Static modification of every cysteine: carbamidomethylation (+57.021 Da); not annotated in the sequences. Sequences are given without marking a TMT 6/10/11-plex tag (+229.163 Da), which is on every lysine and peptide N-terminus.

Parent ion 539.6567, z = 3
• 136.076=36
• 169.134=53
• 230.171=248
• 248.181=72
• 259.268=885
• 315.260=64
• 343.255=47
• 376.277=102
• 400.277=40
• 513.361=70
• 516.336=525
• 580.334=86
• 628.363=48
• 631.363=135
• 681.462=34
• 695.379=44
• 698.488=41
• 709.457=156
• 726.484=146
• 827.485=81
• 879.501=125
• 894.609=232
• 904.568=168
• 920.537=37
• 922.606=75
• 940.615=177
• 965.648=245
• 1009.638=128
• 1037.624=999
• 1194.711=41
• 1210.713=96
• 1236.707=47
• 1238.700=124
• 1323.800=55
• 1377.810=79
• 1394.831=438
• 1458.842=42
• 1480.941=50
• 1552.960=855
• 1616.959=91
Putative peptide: IGIGRPVN(deam)GM(ox)K (99%)
Modifications: deamidation on N8 and oxidation on M10; Mass error: -0.2 ppm; Explained intensity: 48%; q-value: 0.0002; Organism: Bacillus subtilis; Neutral mass: 1615.948 Da; Residues whose order the peaks leave open: G4-R5, P6-V7, G9-M10
Identified fragments:
  230.171 cleaved tag
  315.260 a1
  343.255 b1
  376.277 y1
  400.277 b2
  513.361 b3
  516.336 y3-CH4SO
  580.334 y3
  631.363 y4-CH4SO
  698.488 a5
  709.457 b5-NH3
  726.484 b5
  827.485 y6-CH4SO
  894.609 a7
  922.606 b7
  1009.638 a8
  1037.624 b8
  1210.713 y10-CH4SO
  1616.959 prec

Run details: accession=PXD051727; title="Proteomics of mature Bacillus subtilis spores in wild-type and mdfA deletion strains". The sample is from Bacillus subtilis PY79. Sample details: strain: PY79; material: mature spores; extract: high pH reversed-phase peptide fraction; fraction: 6. The proteins had been digested by trypsin. Mass spectrometer used: Orbitrap Fusion.